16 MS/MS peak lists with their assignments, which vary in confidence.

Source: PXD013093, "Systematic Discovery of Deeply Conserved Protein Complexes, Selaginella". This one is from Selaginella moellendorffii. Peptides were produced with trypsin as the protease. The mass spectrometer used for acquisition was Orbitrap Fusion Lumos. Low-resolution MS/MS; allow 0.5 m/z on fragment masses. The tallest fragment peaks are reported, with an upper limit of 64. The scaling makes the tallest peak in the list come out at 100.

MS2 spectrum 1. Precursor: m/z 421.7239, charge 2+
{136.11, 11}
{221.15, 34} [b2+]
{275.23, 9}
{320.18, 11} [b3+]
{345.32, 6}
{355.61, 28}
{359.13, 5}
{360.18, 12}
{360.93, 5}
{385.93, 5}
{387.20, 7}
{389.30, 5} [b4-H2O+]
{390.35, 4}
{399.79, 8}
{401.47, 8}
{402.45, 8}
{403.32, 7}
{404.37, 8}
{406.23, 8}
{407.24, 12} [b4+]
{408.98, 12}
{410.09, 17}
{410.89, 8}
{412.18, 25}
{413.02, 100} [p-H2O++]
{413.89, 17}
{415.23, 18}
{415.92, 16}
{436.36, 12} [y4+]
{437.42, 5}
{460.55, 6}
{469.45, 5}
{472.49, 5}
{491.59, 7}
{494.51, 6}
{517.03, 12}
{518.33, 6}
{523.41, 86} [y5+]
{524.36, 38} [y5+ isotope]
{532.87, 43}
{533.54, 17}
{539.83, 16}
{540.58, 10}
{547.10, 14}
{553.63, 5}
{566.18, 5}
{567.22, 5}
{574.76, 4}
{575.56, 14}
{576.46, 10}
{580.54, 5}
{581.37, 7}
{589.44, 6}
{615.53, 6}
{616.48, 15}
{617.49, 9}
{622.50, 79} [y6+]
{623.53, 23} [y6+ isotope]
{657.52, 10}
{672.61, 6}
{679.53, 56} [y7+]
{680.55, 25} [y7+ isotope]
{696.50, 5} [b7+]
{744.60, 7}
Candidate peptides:
  YGVSFAAK | likely, 75%

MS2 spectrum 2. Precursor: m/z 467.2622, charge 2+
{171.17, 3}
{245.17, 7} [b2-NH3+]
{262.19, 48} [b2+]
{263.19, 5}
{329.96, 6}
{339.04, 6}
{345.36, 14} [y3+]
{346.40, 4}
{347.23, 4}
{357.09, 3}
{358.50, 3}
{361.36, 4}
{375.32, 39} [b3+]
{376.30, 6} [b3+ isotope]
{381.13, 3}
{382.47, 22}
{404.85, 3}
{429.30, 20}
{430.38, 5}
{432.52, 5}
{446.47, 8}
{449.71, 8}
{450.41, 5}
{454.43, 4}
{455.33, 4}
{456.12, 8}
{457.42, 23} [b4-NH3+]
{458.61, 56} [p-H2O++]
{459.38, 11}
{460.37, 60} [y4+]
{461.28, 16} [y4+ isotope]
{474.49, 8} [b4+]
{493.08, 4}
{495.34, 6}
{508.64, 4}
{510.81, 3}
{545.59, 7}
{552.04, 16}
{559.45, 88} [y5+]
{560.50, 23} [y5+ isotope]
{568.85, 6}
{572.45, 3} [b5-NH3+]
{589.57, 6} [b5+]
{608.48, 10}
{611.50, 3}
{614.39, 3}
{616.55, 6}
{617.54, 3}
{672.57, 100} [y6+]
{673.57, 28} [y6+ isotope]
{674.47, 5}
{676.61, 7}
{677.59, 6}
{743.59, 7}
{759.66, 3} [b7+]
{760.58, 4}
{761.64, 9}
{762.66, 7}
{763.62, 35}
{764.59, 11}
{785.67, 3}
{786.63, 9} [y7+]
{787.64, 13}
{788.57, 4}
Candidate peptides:
  FNLVDGLR | probable, 90%

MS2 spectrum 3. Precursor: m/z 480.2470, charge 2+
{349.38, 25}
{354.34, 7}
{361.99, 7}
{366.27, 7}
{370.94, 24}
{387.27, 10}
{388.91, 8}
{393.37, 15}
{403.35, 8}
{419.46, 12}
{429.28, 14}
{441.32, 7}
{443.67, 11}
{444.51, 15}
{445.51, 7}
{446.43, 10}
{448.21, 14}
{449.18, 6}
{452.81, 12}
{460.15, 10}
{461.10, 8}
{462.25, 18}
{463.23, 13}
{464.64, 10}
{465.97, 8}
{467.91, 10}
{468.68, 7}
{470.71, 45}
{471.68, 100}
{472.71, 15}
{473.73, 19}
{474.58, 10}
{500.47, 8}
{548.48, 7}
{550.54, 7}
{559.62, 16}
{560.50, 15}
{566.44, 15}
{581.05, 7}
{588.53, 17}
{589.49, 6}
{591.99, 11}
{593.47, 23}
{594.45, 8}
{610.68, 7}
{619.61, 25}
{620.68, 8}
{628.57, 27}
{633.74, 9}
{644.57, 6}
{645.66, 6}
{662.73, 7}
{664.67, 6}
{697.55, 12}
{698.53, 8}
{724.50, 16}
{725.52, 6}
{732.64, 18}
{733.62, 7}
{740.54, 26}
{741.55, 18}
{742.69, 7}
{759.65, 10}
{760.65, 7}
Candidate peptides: no peptide assigned

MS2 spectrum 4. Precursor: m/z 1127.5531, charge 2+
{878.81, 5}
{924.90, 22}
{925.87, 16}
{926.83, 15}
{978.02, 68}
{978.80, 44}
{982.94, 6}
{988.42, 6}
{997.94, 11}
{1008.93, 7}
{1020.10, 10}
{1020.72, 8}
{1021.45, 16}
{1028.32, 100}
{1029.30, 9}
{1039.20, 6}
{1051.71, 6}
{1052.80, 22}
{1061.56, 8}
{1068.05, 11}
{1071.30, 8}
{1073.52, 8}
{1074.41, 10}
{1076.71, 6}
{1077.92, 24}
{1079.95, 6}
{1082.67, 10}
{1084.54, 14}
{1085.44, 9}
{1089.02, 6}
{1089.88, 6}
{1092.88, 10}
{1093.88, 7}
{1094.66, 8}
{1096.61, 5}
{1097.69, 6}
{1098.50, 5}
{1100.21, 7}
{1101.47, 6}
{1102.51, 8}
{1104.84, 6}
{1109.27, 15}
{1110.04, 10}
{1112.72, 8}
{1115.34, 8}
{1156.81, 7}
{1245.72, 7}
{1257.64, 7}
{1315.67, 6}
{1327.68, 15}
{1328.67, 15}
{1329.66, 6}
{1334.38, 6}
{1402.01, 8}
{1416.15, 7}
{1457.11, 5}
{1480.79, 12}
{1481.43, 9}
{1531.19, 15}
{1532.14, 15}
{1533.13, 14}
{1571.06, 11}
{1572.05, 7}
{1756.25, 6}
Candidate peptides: unknown

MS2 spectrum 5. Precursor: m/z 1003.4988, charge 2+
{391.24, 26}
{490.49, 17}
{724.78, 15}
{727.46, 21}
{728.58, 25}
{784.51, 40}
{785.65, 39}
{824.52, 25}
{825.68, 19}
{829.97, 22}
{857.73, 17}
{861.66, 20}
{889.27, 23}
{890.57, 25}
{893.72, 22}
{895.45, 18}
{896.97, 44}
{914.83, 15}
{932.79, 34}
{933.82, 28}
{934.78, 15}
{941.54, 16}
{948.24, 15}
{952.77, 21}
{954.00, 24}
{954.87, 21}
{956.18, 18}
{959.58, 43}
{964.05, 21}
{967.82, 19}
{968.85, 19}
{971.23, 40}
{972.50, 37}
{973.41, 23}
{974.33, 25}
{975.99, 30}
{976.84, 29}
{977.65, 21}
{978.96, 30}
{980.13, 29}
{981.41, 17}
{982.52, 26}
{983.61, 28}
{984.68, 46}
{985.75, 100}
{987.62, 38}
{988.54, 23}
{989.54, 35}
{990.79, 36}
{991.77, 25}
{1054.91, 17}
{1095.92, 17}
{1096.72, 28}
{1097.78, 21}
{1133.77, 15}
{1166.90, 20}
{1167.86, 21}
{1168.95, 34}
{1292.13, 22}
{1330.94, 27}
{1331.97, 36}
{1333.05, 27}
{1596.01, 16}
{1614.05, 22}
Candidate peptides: unidentified

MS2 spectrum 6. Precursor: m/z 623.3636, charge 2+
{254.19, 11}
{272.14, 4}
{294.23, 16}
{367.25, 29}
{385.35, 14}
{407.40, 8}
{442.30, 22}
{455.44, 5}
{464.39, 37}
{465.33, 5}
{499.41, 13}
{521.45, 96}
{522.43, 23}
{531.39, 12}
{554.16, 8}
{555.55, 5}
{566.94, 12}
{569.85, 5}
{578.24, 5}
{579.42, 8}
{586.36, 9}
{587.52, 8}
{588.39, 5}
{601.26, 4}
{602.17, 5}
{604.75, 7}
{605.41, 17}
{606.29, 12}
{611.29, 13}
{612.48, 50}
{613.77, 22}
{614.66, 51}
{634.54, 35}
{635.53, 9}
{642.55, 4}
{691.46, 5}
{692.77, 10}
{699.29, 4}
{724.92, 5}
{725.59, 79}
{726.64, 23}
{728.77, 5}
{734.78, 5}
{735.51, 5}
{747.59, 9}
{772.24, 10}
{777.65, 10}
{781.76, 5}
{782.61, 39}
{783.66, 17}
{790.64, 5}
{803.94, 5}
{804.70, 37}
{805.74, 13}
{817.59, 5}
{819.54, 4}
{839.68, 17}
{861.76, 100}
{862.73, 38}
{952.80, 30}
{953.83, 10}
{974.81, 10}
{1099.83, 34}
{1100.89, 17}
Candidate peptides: not identified

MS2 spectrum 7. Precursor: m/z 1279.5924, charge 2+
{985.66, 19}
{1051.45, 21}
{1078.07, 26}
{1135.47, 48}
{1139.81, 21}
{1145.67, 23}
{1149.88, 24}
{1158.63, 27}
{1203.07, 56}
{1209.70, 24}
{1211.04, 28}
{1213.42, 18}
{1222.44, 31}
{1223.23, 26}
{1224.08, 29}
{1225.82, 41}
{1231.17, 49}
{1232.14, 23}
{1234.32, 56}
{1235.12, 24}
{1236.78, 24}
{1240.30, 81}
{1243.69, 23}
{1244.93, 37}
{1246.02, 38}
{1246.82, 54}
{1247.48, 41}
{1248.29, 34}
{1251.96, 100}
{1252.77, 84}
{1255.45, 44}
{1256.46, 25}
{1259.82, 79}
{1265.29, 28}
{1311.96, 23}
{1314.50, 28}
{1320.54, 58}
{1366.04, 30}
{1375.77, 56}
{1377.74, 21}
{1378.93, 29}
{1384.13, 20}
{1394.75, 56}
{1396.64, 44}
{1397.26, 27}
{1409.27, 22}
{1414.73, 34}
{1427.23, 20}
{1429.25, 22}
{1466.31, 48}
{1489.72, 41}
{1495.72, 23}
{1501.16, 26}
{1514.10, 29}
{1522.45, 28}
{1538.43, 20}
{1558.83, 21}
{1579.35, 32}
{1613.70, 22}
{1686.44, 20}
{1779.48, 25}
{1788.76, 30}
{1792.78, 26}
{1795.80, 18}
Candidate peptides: unknown

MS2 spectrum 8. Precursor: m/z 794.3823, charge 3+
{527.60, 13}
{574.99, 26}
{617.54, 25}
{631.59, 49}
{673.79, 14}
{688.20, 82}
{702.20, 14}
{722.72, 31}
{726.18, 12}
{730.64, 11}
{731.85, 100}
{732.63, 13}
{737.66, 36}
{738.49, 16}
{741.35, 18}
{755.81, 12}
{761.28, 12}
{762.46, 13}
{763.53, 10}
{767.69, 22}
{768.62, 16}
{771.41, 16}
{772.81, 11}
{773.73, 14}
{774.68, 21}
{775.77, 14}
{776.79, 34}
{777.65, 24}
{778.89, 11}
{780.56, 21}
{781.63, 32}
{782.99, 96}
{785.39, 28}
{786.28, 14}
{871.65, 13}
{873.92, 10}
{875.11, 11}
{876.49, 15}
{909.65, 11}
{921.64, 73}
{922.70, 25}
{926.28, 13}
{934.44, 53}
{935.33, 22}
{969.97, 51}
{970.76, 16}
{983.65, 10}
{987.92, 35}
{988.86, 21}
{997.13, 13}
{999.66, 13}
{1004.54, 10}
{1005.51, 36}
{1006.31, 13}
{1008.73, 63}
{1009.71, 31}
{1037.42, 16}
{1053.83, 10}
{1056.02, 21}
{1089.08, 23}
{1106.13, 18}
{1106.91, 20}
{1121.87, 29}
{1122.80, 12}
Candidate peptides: unknown

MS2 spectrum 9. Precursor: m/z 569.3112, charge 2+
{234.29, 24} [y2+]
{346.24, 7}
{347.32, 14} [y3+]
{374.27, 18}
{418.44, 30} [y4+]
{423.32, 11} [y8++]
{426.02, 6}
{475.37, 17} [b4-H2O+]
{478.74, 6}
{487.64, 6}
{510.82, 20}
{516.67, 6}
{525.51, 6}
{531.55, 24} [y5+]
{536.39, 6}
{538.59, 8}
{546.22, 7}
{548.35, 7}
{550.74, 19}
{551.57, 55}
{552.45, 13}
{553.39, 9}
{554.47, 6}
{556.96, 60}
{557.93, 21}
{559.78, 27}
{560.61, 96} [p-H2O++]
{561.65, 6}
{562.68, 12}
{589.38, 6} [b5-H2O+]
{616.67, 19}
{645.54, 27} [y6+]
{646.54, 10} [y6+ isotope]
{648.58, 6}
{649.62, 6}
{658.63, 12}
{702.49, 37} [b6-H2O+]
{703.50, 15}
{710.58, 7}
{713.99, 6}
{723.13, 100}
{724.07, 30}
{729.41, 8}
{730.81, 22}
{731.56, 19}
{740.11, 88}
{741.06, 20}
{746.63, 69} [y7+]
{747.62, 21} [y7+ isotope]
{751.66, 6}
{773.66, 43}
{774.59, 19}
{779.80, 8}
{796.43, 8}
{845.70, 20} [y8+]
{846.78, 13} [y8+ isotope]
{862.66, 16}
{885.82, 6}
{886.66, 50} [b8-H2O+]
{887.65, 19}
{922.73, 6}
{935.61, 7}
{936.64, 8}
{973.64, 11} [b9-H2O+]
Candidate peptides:
  EYVTNLAISK | confident, 99%

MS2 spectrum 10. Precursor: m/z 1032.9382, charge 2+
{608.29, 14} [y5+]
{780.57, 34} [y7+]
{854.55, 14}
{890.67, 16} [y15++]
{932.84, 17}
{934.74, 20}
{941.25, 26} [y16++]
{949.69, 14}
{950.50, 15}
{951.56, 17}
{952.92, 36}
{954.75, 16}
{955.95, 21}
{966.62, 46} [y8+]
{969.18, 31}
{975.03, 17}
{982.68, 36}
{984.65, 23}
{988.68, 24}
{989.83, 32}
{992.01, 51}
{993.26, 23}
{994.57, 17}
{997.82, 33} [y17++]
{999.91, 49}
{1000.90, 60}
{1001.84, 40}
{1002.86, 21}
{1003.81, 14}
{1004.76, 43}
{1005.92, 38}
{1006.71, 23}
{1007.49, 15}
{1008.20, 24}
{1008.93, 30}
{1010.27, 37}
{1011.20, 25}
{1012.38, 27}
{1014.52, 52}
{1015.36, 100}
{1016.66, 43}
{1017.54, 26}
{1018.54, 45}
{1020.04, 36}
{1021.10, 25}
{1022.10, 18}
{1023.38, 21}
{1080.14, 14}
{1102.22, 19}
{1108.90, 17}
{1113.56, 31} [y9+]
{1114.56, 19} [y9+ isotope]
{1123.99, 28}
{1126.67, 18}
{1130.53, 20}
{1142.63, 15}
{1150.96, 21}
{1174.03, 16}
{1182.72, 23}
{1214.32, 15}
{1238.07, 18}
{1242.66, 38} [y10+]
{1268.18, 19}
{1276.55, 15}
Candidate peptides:
  ALTSTDSFEM[Oxidation]WGDGM[Oxidation]QTR | likely, 65%

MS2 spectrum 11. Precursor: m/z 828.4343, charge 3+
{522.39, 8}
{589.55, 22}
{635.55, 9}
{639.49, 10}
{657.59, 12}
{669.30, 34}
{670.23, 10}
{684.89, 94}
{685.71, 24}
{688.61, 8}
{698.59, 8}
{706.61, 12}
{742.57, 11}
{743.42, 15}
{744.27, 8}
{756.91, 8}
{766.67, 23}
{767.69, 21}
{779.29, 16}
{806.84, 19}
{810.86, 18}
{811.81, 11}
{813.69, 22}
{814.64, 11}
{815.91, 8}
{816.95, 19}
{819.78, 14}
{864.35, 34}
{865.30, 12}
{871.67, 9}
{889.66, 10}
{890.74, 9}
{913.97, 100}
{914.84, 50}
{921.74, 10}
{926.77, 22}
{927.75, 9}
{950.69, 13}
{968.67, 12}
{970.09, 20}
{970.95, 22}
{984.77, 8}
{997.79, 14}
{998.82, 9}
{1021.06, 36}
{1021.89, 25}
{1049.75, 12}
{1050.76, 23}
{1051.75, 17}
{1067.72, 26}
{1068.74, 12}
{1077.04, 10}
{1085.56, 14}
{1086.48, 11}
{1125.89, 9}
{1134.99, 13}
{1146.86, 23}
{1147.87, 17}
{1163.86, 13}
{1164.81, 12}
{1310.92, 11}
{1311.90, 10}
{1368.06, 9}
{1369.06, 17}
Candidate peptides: no peptide assigned

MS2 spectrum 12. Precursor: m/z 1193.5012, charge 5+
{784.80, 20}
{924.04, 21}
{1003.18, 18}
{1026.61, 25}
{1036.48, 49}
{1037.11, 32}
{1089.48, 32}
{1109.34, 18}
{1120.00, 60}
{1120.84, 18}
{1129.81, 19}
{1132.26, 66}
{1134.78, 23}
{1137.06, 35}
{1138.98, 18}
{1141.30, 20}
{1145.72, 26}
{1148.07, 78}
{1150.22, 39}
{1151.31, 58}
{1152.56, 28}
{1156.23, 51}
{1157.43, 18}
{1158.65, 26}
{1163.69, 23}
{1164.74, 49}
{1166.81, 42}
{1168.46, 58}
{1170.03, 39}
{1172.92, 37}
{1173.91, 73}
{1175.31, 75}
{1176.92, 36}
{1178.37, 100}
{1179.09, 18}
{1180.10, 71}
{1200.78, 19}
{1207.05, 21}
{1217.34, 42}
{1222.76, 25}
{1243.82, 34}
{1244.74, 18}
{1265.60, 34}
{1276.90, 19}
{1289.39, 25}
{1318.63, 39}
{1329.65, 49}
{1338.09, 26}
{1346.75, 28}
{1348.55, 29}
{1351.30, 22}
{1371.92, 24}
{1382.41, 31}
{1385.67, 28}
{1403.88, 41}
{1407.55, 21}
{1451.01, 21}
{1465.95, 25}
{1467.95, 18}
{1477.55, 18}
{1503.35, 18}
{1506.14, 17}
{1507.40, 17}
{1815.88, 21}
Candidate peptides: none found

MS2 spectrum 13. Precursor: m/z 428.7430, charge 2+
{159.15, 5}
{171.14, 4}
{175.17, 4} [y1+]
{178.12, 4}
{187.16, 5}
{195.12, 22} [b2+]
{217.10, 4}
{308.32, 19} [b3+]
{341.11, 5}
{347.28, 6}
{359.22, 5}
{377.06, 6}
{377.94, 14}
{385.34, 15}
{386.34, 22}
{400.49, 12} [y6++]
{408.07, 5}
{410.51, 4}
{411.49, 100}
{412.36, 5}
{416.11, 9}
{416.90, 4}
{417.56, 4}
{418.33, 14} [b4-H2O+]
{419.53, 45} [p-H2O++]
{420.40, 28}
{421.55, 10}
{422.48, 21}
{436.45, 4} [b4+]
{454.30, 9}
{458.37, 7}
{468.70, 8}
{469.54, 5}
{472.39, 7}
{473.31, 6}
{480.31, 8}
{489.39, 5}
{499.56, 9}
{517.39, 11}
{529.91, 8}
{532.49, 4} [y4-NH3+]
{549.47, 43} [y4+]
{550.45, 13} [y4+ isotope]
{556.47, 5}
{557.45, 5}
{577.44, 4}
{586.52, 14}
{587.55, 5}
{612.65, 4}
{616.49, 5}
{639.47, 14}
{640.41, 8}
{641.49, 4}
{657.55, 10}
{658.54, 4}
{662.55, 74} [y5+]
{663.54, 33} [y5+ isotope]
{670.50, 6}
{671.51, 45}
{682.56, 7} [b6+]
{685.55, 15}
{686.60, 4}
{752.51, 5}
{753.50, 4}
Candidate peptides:
  GHLQFVR | likely, 65%

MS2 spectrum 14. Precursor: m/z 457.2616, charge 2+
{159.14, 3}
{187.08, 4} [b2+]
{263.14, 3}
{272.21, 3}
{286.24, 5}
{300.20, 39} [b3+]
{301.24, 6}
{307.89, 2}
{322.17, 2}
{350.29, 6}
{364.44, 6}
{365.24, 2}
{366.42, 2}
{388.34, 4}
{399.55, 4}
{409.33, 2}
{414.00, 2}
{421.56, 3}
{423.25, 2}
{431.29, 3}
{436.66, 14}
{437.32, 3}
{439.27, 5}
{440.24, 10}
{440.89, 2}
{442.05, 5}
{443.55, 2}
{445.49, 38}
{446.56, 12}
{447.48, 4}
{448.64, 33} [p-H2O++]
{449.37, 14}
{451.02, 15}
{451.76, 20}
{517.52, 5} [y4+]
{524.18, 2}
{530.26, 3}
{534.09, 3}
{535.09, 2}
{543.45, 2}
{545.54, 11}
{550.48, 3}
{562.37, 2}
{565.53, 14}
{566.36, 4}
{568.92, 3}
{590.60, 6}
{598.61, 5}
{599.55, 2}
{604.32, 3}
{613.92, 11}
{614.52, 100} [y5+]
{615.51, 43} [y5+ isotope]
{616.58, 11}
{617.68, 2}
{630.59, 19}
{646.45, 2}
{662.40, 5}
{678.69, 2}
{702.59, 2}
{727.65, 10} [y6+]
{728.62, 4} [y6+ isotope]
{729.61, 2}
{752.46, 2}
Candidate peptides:
  DAIPAWIK | possible, 40%

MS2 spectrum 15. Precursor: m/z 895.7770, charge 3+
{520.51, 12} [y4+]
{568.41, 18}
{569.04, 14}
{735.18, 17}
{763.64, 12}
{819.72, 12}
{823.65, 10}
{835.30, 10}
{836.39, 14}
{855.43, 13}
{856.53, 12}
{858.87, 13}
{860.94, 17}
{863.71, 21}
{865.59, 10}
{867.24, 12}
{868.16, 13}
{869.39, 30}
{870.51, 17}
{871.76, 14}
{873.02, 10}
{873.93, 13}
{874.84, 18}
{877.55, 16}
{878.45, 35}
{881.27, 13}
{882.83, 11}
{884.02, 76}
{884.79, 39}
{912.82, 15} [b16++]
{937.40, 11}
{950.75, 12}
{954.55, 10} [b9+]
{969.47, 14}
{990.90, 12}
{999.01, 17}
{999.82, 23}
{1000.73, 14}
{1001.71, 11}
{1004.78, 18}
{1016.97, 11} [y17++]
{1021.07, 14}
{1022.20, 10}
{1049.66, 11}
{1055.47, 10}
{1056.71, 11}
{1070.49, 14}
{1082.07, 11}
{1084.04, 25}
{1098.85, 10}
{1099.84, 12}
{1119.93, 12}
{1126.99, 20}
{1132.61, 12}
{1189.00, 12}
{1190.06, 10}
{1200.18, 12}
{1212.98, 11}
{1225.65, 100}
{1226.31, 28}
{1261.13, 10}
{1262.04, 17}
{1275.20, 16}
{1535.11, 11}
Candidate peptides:
  HVADTESVDLEDLYVHVGWPLYK | probable, 90%

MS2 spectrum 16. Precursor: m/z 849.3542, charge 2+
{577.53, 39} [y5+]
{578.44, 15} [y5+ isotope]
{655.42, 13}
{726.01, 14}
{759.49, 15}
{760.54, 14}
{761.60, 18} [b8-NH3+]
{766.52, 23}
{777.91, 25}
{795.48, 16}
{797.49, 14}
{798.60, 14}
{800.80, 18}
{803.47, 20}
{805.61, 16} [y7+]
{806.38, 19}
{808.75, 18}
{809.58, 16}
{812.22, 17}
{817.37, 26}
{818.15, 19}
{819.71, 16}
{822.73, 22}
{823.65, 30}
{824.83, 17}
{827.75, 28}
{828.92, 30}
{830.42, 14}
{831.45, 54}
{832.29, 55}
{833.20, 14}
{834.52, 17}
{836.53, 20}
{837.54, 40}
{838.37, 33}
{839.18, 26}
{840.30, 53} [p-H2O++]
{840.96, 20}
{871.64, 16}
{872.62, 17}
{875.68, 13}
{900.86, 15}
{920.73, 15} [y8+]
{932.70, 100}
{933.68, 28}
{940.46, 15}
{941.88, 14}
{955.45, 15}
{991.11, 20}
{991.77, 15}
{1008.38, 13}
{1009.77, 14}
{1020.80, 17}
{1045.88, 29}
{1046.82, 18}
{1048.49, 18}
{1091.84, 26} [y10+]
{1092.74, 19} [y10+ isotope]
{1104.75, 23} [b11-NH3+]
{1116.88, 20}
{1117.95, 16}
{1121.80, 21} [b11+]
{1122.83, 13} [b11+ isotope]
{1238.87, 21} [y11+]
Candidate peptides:
  GSDEAM[Oxidation]GNDDLPDAFK | unlikely, 35%